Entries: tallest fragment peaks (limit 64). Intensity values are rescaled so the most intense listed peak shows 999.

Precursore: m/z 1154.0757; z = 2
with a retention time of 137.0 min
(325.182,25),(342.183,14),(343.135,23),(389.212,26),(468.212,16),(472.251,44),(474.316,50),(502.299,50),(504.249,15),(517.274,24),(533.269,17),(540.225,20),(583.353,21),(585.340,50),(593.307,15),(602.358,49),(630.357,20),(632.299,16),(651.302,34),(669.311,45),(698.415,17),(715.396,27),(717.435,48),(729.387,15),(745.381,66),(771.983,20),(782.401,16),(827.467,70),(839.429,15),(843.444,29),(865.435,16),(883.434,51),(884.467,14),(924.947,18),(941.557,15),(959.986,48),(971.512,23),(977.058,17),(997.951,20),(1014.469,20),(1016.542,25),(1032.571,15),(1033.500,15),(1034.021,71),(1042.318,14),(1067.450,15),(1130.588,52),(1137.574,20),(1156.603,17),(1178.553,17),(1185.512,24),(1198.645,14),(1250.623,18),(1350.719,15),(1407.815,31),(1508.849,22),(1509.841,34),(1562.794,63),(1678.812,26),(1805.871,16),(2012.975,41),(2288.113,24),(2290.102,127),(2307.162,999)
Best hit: GLAFIQDPDGYW(kyn)IEILNPNK (high)
PTMs: oxidation to kynurenine on W12; Elemental formula: C107H159N25O32; Calculated monoisotopic mass: 2306.1583 Da; Mass error: -9.3 ppm; Source protein: Lactoylglutathione lyase (GLO1, Q04760); Taxon: Homo sapiens; Observed mass: 2306.137 Da
Peak annotations: 389.212 = b4 | 472.251 = y4 | 502.299 = b5 | 585.340 = y5 | 630.357 = b6 | 698.415 = y6 | 745.381 = b7 | 827.467 = y7 | 959.986 = y16²⁺ | 1014.469 = b10 | 1033.500 = y17²⁺ | 1350.719 = y11 | 1562.794 = y13 | 1805.871 = y15 | 2307.162 = parent

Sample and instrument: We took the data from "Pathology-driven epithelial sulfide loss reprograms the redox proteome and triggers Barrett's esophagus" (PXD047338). The sample derives from Homo sapiens. The sample: material: esophageal biopsy. Digested with trypsin. These spectra were measured on timsTOF Pro 2.